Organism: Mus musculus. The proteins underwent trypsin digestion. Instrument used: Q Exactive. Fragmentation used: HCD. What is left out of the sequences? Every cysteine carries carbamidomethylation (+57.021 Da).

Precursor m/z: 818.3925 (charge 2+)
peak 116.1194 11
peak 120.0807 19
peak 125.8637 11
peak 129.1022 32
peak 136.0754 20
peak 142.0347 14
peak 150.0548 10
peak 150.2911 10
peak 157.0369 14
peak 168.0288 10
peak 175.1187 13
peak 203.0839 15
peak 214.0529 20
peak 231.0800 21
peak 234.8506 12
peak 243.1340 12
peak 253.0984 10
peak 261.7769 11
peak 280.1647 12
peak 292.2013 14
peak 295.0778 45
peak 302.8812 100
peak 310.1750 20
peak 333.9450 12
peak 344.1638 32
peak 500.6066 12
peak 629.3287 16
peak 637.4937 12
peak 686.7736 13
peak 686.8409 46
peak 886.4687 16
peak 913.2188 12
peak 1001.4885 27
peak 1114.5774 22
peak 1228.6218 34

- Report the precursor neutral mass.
  The value is 1634.770 Da, the product of (m/z − 1.00728) and 2.

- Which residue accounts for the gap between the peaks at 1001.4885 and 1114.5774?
  That is a gap of 113.0889, so it matches leucine or isoleucine (L/I) (residue mass 113.0841).

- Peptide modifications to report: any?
  Yes. Modification(s): oxidation on M1 and oxidation on M2.

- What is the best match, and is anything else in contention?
  M[Oxidation]M[Oxidation]LNIDVSATAFYK (confidence 99%)

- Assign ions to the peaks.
  310.1750 is y2, 629.3287 is y5, 886.4687 is y8, 1001.4885 is y9, 1114.5774 is y10, 1228.6218 is y11, 295.0778 is b2, 129.1022 is y1-H2O, 231.0800 is b2-CH4SO, 344.1638 is b3-CH4SO, 120.0807 is imm(F), 136.0754 is imm(Y)

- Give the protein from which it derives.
  Protein argonaute-2 (Ago2, Q8CJG0), residues 214 to 227 (not unique: other genes encoding it, 2).

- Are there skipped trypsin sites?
  Zero missed sites.

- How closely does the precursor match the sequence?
  Calculation gives m/z 818.3915, hence an error of +1.2 ppm.

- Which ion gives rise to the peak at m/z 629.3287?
  m/z: 629.3287 | Ion: y5 | Description: the last 5 residues (TAFYK), charge 1+